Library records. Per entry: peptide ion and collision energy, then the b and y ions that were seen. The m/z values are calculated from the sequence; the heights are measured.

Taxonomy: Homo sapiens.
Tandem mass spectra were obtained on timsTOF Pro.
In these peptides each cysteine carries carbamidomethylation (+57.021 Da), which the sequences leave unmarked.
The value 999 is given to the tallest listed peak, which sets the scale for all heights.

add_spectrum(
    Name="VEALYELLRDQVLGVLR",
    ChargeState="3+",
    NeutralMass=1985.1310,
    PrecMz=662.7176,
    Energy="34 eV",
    ions=[(413.239,781,"b4"),(444.293,754,"y4"),(528.320,91,"y9(2+)"),(557.377,917,"y5"),(641.404,999,"y11(2+)"),(705.925,690,"y12(2+)"),(787.457,944,"y13(2+)"),(843.999,754,"y14(2+)"),(879.517,772,"y15(2+)"),(944.039,590,"y16(2+)")]
)

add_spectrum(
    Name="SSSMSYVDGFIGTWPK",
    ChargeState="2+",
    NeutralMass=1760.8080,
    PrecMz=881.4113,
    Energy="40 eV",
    ions=[(701.398,759,"y6"),(905.488,777,"y8"),(1119.583,666,"y10"),(1282.647,888,"y11"),(1369.679,999,"y12")]
)

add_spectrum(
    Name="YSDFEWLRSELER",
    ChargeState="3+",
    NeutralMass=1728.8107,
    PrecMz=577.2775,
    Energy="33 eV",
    ions=[(366.130,353,"b3"),(451.756,438,"y7(2+)"),(544.796,664,"y8(2+)"),(546.288,730,"y4"),(609.317,462,"y9(2+)"),(633.320,189,"y5"),(682.852,999,"y10(2+)"),(740.365,462,"y11(2+)"),(783.881,589,"y12(2+)"),(902.505,405,"y7"),(1088.585,160,"y8")]
)

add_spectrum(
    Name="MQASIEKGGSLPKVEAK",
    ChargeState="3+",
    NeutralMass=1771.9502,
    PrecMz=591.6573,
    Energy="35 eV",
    ions=[(260.106,643,"b2"),(331.143,635,"b3"),(336.208,999,"y6(2+)"),(347.193,406,"y3"),(418.175,483,"b4"),(446.261,635,"y4"),(493.287,855,"y10(2+)"),(557.335,923,"y11(2+)"),(574.356,737,"y5"),(671.409,880,"y6"),(721.914,711,"y14(2+)"),(757.433,508,"y15(2+)"),(784.493,372,"y7"),(845.419,440,"b8"),(928.546,533,"y9"),(985.568,542,"y10"),(989.472,85,"b10"),(1113.663,457,"y11")]
)

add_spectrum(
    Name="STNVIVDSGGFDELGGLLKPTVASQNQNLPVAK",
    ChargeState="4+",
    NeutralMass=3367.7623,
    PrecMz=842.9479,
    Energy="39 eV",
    ions=[(402.198,682,"b4"),(414.271,436,"y4"),(442.253,999,"y8(2+)"),(515.282,302,"b5"),(614.351,556,"b6"),(641.398,837,"y6"),(685.375,661,"y13(2+)"),(729.378,380,"b7"),(883.500,415,"y8"),(911.033,63,"y17(2+)"),(968.055,957,"y19(2+)"),(1051.044,471,"b21(2+)"),(1089.118,436,"y21(2+)"),(1098.590,225,"y10")]
)